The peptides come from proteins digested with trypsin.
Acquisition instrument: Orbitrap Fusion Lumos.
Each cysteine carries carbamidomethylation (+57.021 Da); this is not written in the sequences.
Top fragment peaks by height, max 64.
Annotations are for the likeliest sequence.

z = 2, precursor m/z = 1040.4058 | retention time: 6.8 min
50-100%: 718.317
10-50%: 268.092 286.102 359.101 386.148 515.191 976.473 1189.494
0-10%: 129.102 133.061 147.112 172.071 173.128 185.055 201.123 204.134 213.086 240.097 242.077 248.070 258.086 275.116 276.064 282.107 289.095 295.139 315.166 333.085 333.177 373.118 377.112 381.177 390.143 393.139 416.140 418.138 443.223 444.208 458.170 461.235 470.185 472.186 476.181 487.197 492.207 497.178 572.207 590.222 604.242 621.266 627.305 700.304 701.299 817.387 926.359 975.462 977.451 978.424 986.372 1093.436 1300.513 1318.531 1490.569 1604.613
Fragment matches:
  147.112 y1
  204.134 y2
  333.177 y3
  461.235 y4
  621.266 y5
  718.317 y6
  817.387 y7
  1189.494 y10
  1318.531 y11
  1490.569 y13
  1604.613 y14
  276.064 b2
  377.112 b3
  476.181 b4
  590.222 b5
  129.102 y1-H2O
  315.166 y3-H2O
  443.223 y4-H2O
  444.208 y4-NH3
  604.242 y5-NH3
  700.304 y6-H2O
  701.299 y6-NH3
  1300.513 y11-H2O
  359.101 b3-H2O
  458.170 b4-H2O
  572.207 b5-H2O
  248.070 a2
  172.071 internal NG
  173.128 internal TV-CO
  201.123 internal TV
  213.086 internal PD
  289.095 internal CQ
  373.118 internal PDC
  386.148 internal PCQ
  416.140 internal NGDE
  418.138 internal CQE
  472.186 internal PDCV
  515.191 internal PCQE
Peptide matches:
1. DCTVNGDEPDCVPCQEGK: 99%
Modified residues: only the fixed ones; Calculated monoisotopic mass: 2078.7980 Da; Matched intensity: 75%; Backbone bonds with an ion: 13 of 17; Observed mass: 2078.797 Da